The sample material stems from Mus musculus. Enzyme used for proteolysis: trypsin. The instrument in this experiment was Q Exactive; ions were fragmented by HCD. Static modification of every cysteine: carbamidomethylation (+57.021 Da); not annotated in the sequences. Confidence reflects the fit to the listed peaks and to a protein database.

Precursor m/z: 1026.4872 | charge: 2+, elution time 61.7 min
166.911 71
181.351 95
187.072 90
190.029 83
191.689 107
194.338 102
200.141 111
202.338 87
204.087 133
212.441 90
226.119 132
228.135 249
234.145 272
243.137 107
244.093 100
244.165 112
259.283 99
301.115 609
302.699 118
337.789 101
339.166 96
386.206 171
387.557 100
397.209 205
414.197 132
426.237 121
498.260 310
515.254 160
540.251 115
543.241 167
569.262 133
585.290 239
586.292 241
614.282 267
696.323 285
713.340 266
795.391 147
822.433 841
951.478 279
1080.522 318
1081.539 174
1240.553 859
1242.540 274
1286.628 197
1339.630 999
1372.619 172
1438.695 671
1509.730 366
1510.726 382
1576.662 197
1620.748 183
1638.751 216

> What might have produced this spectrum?
GENLEAVVCEEPQVTYSK
Conf.: 0.99

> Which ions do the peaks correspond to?
b2 (187.072), int(NL-CO) (200.141), int(PQ) (226.119), int(NL) (228.135), y2 (234.145), int(LE) (243.137), int(EN) (244.093), b3 (301.115), a4 (386.206), y3 (397.209), b4 (414.197), int(PQVT) (426.237), y4 (498.260), b5 (543.241), b6 (614.282), b7-NH3 (696.323), b7 (713.340), b8-NH3 (795.391), y7 (822.433), y8 (951.478), y9 (1080.522), y10 (1240.553), y11 (1339.630), y12 (1438.695), y13 (1509.730), y13 isotope (1510.726), y14-H2O (1620.748), y14 (1638.751)